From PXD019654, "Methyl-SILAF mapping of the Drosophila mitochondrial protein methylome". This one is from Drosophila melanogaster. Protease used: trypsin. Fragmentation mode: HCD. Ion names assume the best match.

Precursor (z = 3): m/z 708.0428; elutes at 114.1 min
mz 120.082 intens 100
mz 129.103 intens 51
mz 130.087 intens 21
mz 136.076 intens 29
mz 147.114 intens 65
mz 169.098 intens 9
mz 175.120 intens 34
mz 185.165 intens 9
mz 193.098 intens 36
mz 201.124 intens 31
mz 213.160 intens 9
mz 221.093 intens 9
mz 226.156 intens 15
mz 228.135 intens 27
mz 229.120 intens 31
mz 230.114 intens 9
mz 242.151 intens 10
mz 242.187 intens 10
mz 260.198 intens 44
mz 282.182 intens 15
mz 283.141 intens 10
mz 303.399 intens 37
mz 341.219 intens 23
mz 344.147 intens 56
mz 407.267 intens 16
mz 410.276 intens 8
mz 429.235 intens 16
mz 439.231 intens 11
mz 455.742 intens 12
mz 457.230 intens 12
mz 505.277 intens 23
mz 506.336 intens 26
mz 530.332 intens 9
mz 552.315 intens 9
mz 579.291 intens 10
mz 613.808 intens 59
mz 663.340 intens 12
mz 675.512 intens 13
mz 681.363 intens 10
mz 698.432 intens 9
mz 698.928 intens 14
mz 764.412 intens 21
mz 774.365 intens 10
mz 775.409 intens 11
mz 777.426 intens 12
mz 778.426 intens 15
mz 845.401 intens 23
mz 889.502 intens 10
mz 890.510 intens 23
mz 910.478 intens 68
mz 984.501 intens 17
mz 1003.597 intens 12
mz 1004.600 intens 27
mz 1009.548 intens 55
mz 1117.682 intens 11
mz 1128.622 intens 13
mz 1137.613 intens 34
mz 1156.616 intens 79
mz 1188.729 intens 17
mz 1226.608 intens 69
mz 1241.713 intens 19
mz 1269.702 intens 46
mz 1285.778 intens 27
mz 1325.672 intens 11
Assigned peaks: 175.12 [y1 +R]; 774.37 [y6]; 845.40 [y7 +A]; 1226.61 [y11]; 613.81 [y11++]; 1325.67 [y12 +V]; 663.34 [y12++]; 229.12 [b2 +VE]; 344.15 [b3 +D]; 457.23 [b4 +I]; 201.12 [a2]; 429.24 [a4]; 283.14 [internal PGQ]; 341.22 [internal IVQ]; 120.08 [F immonium]
ID: VEDIVQIVPGQVAHNFSNR
Confidence: good
Calculated monoisotopic mass: 2121.0967 Da | Precursor error: +4.6 ppm | Explained intensity: 31% | Bonds covered: 8 of 18 | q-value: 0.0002